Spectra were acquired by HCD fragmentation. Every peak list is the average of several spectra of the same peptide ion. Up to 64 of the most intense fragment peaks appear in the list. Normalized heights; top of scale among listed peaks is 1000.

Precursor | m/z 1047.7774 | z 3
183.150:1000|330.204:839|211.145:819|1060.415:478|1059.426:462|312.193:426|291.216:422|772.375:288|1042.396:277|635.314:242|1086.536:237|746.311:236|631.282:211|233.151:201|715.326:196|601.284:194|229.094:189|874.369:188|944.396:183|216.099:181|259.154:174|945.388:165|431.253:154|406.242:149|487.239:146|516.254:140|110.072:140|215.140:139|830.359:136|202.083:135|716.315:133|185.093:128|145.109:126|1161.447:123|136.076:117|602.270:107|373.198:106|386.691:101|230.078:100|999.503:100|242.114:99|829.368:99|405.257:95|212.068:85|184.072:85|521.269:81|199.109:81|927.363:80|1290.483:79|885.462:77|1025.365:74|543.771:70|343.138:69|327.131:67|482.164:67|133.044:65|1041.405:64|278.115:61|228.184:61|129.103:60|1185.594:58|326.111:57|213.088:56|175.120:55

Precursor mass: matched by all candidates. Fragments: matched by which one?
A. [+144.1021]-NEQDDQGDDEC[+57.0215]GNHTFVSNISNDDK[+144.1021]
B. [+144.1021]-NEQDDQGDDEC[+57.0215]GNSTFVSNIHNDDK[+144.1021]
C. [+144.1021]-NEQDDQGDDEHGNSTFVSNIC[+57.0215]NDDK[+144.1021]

(B)

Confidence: confident, 99%
Annotation: 110.072 -> imm(H), 133.044 -> imm(C(cam)), 145.109 -> whole tag, 259.154 -> b1, 291.216 -> y1, 386.691 -> y5²⁺, 406.242 -> y2, 482.164 -> internal HNDD, 516.254 -> b3, 521.269 -> y3, 543.771 -> y8²⁺, 631.282 -> b4, 635.314 -> y4, 746.311 -> b5, 772.375 -> y5, 874.369 -> b6, 885.462 -> y6, 999.503 -> y7, 1086.536 -> y8, 1161.447 -> b9, 1185.594 -> y9, 1290.483 -> b10